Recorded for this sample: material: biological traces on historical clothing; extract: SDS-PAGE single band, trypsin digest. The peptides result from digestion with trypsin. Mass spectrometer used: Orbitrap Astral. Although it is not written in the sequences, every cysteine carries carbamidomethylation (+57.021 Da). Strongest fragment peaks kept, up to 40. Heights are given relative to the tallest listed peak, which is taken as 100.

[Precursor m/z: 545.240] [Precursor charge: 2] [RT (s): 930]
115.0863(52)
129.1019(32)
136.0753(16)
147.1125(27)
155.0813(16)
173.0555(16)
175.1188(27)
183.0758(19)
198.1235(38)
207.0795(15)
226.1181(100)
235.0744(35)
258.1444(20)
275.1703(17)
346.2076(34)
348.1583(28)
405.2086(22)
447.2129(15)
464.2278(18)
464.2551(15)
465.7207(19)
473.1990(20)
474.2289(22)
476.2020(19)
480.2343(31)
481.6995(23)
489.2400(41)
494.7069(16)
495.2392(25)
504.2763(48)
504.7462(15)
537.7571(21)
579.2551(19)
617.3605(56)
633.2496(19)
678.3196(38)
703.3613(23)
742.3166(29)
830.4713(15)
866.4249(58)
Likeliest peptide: M(+15.99)SIYDAAM(+15.99)R
Probability correct: 0.99
Mods: oxidation on M1 and oxidation on M8
Molecular formula: C44H72N12O16S2
Calculated mass: 1088.4631 Da
Intensity explained: 20%
Cleavages seen: 5 of 8
Observed mass: 1088.465 Da
Labelled peaks: 678.3196 (y6-CH4SO), 235.0744 (b2), 742.3166 (y6), 348.1583 (b3), 175.1188 (y1), 579.2551 (y5), 464.2278 (y4), 136.0753 (imm Y), 207.0795 (a2)